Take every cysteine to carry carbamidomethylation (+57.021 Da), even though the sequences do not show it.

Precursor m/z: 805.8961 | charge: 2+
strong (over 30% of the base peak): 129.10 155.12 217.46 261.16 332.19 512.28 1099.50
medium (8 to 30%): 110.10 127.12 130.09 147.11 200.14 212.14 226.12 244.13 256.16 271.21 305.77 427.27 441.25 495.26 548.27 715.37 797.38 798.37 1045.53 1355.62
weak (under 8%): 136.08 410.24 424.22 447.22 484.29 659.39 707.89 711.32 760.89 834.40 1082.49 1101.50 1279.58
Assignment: (+26.02)-KTGQAPGFSYTDANK (prob. 90%)
Modifications: an acetaldehyde adduct on the N-terminus | Monoisotopic mass: 1609.7736 Da | Precursor error: +2.5 ppm | Explained intensity: 76% | Backbone bonds with an ion: 11 of 14 | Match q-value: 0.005 | Neutral mass: 1609.778 Da | Order taken from the database: G3-Q4, P6-F8
Matched peaks:
m/z 127.12: a1
m/z 129.10: y1-H2O
m/z 130.09: y1-NH3
m/z 136.08: Y immonium
m/z 147.11: y1
m/z 155.12: b1
m/z 226.12: APG internal
m/z 244.13: y2-NH3
m/z 256.16: b2
m/z 261.16: y2
m/z 332.19: y3
m/z 424.22: b4-NH3
m/z 441.25: b4
m/z 447.22: y4
m/z 484.29: a5
m/z 495.26: b5-NH3
m/z 512.28: b5
m/z 548.27: y5
m/z 711.32: y6
m/z 797.38: prec-NH3++
m/z 798.37: y7
m/z 1045.53: b10-H2O
m/z 1082.49: y10-NH3
m/z 1099.50: y10
m/z 1279.58: b12
m/z 1355.62: y13

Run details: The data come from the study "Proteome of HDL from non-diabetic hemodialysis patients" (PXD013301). Sampled organism(s): Homo sapiens. Conditions of this sample: material: HDL from plasma; clinical group: hemodialysis, non-diabetic. Peptides were produced with trypsin as the protease. Instrument = Q Exactive.